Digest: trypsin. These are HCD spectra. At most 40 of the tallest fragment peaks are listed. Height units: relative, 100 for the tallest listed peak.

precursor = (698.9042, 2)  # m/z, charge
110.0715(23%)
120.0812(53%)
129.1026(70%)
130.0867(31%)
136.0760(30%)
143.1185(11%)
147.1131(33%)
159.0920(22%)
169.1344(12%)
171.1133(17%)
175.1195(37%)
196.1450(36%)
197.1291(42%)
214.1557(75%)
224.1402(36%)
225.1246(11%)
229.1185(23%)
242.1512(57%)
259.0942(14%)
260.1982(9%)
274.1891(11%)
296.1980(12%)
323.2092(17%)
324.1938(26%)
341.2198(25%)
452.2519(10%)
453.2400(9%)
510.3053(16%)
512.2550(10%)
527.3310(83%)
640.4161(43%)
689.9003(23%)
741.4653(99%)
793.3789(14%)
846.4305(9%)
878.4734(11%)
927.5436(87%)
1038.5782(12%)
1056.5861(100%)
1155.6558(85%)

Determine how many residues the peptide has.
The peptide is 12 residues long.

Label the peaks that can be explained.
| m/z | ion |
|---|---|
| 175.12 | y1 |
| 527.33 | y5 |
| 640.42 | y6 |
| 741.47 | y7 |
| 927.54 | y8 |
| 1056.59 | y9 |
| 1155.66 | y10 |
| 242.15 | b2 |
| 341.22 | b3 |
| 510.31 | y5-NH3 |
| 224.14 | b2-H2O |
| 225.12 | b2-NH3 |
| 323.21 | b3-H2O |
| 324.19 | b3-NH3 |
| 452.25 | b4-H2O |
| 453.24 | b4-NH3 |
| 214.16 | a2 |
| 689.90 | parent-H2O++ |
| 229.12 | internal VE |
| 159.09 | Imm-W |

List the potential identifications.
1. QLVEWTLPALAR, 99%

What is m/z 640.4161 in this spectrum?
Identity of m/z 640.4161: y6 - the last 6 residues (LPALAR), charge 1+.